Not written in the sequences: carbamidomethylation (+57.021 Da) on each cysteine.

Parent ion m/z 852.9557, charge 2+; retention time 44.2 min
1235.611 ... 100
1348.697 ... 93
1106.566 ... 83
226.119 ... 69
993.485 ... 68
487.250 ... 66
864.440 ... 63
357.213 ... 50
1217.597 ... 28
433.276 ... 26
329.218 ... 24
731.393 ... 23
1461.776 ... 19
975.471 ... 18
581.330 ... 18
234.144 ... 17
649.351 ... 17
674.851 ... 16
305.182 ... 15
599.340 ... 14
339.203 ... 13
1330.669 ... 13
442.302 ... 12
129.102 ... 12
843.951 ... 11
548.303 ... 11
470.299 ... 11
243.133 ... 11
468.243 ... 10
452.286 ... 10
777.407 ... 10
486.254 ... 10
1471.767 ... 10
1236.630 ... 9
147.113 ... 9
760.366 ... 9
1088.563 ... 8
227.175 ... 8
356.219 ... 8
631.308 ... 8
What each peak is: 1235.611 is y11 | 1348.697 is y12 | 1106.566 is y10 | 226.119 is b3-H2O | 993.485 is y9 | 864.440 is y8 | 357.213 is b4 | 1217.597 is y11-H2O | 433.276 is y4 | 329.218 is a4 | 731.393 is y13++ | 1461.776 is y13 | 975.471 is y9-H2O | 581.330 is b6-H2O | 234.144 is y2 | 649.351 is y6 | 674.851 is y12++ | 305.182 is y3 | 599.340 is b6 | 339.203 is b4-H2O | 442.302 is a5 | 129.102 is y1-H2O | 843.951 is precursor-H2O++ | 548.303 is y5 | 470.299 is b5 | 243.133 is internal LE | 452.286 is b5-H2O | 777.407 is y7 | 1471.767 is b14 | 147.113 is y1 | 1088.563 is y10-H2O | 227.175 is internal IL | 356.219 is internal ILE
Best match: GSVILELESQTDKASK (very high)
PTMs: none; Elemental formula: C72H125N19O28; Calculated mass: 1703.8941 Da; Intensity explained: 88%; Source protein: Leukotriene A(4) hydrolase (SMACR_06601, A0A8S9A0U2); Protein positions: 93-108; Species: Sordaria macrospora; Precursor neutral mass: 1703.897 Da; Order not shown by the fragments: G1-V3

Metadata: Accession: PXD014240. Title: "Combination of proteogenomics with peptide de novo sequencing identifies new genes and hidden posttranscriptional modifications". Source organism: Sordaria macrospora. The sample: strain: R19027 (wild type); genotype: wild type; genome: PRJNA391581; material: mycelium; time: 7 days; medium: BMM liquid medium; method: trypsin digestion, pH 8. Protease used: trypsin.